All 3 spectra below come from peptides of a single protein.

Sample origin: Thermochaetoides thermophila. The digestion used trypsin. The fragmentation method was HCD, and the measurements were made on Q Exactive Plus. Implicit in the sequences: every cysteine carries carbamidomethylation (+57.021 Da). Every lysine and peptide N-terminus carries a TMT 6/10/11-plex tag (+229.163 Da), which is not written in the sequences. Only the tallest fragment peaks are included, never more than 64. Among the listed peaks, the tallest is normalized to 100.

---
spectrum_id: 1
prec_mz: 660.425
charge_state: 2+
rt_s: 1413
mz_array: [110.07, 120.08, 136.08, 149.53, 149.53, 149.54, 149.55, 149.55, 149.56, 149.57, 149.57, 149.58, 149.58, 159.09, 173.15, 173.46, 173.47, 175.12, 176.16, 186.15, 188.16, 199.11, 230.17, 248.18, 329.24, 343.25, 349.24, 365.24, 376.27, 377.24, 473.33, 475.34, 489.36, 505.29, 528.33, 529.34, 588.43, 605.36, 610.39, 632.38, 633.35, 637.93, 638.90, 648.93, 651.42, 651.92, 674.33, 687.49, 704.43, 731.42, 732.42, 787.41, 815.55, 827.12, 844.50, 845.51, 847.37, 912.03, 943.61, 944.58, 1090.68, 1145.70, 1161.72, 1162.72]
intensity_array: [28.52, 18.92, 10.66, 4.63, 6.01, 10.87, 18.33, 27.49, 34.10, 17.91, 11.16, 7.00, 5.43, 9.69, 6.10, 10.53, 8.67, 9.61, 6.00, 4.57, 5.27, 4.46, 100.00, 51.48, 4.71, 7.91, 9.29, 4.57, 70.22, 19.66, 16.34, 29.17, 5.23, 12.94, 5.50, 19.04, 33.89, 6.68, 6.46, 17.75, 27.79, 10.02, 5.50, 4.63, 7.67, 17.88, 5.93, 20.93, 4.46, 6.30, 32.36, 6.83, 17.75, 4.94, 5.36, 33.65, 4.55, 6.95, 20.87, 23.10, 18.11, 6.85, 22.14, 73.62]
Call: FQQVLVK
Confidence in the match: 99%
Peak labels: 230.17 (whole tag); 376.27 (y1); 588.43 (y3); 845.51 (b5); 732.42 (b4); 475.34 (y2); 633.35 (b3); 944.58 (b6); 687.49 (y4); 943.61 (y6); 377.24 (b1); 120.08 (immonium F); 651.92 (parent-NH3^2); 815.55 (y5); 505.29 (b2); 349.24 (a1); 651.42 (parent-H2O^2); 605.36 (a3)

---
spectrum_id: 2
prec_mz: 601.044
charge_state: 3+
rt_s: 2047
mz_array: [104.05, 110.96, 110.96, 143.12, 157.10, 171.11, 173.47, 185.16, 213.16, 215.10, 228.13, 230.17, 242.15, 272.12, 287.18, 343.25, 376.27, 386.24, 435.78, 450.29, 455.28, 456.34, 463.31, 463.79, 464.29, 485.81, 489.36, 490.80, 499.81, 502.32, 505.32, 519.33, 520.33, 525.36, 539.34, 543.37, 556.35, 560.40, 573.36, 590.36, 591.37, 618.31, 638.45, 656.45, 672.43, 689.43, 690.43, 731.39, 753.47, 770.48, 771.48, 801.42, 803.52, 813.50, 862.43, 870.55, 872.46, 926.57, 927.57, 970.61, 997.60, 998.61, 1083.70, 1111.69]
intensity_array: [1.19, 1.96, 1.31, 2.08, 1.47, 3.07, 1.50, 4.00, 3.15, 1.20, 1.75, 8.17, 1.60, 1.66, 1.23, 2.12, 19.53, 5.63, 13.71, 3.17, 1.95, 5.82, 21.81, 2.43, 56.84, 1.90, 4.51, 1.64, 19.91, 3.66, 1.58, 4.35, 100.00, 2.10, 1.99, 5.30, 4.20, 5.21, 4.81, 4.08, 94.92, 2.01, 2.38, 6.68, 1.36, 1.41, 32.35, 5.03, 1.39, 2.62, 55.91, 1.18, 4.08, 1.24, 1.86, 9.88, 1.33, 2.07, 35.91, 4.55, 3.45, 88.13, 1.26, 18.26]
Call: LLSLDVGALVAGSK
Confidence in the match: 99%
Peak labels: 520.33 (y3); 591.37 (y4); 998.61 (b8); 771.48 (b5); 927.57 (b7); 690.43 (y5); 463.31 (y2); 376.27 (y1); 1111.69 (b9); 870.55 (b6); 230.17 (whole tag); 656.45 (b4); 456.34 (b2); 543.37 (b3); 573.36 (y4-H2O); 970.61 (a8); 803.52 (y6); 185.16 (LV-CO internal); 502.32 (y3-H2O); 213.16 (LV internal); 171.11 (VA internal); 638.45 (b4-H2O); 343.25 (b1); 525.36 (b3-H2O); 143.12 (VA-CO internal); 228.13 (VGA internal); 272.12 (DVG internal); 242.15 (GAL internal); 157.10 (VG internal); 753.47 (b5-H2O); 672.43 (y5-H2O); 1083.70 (a9); 287.18 (y4-H2O^2); 215.10 (DV internal)

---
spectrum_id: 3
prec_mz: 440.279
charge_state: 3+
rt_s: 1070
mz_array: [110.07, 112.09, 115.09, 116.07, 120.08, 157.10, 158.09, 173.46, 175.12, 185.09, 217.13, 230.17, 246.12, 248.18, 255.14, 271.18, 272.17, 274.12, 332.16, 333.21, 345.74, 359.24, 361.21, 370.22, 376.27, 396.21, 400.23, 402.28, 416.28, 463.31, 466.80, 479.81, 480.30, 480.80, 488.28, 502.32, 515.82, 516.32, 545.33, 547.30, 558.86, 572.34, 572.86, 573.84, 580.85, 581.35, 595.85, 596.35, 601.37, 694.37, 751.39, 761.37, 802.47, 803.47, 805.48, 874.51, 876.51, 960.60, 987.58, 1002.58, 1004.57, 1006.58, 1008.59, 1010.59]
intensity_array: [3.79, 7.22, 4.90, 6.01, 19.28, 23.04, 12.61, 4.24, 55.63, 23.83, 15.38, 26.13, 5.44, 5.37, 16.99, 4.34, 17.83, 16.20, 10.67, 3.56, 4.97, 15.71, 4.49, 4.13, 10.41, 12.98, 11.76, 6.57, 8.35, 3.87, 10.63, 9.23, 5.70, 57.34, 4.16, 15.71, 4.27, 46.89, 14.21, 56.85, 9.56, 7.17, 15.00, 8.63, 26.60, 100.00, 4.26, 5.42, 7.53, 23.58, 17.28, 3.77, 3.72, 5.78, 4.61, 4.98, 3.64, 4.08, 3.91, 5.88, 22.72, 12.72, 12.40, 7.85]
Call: MKLEALR
Confidence in the match: 99%
Peak labels: 480.80 (b4^2); 175.12 (y1); 516.32 (b5^2); 230.17 (whole tag); 359.24 (y3); 572.86 (b6^2); 158.09 (y1-NH3); 479.81 (y6^2); 416.28 (b3^2); 601.37 (y5); 112.09 (immonium R-NH3); 361.21 (b1); 271.18 (y2-NH3); 488.28 (y4); 960.60 (b4); 333.21 (a1)

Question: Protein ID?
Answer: Putative heat shock protein (CTHT_0022720, G0S4G4, Chaetomium thermophilum).

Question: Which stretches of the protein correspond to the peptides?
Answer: LLSLDVGALVAGSK (254-267), FQQVLVK (351-357), MKLEALR (495-501).

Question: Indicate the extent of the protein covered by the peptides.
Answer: They account for 28 of the protein's 926 residues (3%).